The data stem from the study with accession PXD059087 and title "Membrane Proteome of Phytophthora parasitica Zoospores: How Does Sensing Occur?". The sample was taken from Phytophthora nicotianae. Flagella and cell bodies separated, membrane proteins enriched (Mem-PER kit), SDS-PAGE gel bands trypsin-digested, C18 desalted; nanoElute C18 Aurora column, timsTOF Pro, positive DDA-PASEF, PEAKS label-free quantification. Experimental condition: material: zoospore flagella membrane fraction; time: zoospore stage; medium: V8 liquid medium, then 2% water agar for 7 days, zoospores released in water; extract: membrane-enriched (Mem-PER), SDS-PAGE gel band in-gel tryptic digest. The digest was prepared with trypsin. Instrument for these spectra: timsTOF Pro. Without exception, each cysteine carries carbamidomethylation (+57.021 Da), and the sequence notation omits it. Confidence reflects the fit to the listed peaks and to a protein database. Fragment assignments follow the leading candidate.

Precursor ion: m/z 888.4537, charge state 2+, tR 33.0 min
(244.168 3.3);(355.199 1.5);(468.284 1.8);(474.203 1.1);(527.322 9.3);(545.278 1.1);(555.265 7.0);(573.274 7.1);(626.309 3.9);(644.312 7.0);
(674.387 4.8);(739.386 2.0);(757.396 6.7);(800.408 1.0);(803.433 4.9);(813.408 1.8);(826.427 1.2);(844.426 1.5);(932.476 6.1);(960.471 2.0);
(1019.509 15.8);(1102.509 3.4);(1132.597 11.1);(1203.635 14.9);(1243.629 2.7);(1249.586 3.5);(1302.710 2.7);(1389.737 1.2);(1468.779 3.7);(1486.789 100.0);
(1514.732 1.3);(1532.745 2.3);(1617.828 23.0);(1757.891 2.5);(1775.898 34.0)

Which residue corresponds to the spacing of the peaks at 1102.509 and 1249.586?
Gap of 147.077 observed, consistent with residue mass 147.068 for phenylalanine (F).

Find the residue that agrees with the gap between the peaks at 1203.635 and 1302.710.
The spacing of 99.075 matches valine (V), whose residue mass is 99.068.

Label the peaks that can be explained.
y_2+ +PK: 244.168
y_5+ +PSV: 527.322
y_6+ +F: 674.387
y_7+ +E: 803.433
y_8+ +E: 932.476
y_9+ +S: 1019.509
y_10+ +L: 1132.597
y_11+ +A: 1203.635
y_12+ +V: 1302.710
y_13+ +S: 1389.737
y_14+ +P: 1486.789
y_15+ +M: 1617.828
b_5+: 474.203
b_6+ +V: 573.274
b_7+ +A: 644.312
b_8+ +L: 757.396
b_9+ +S: 844.426
b_11+ +EE: 1102.509
b_12+ +F: 1249.586
b_15+ +PSV: 1532.745
y_14-H2O+: 1468.779
y_15-H2O++: 800.408
b_6-H2O+: 555.265
b_8-H2O+: 739.386
b_9-H2O+: 826.427
b_15-H2O+: 1514.732
a_6+: 545.278
p+: 1775.898
int PSVA: 355.199
int PSVAL: 468.284

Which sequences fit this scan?
SAMPSVALSEEFPSVPK
Match confidence: very strong, 99%
Also possible: none found

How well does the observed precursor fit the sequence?
That is an error of +6.6 ppm, since the calculated m/z is 888.4478.

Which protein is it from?
Peptidase M16 N-terminal domain-containing protein (L914_15125, W2MSX5), residues 22 to 38 (other genes whose proteins hold it: 3).

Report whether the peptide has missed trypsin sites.
None were missed.

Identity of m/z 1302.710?
The peak at m/z 1302.710 is assigned to y_12+, which represents the last 12 residues (VALSEEFPSVPK), charge 1+.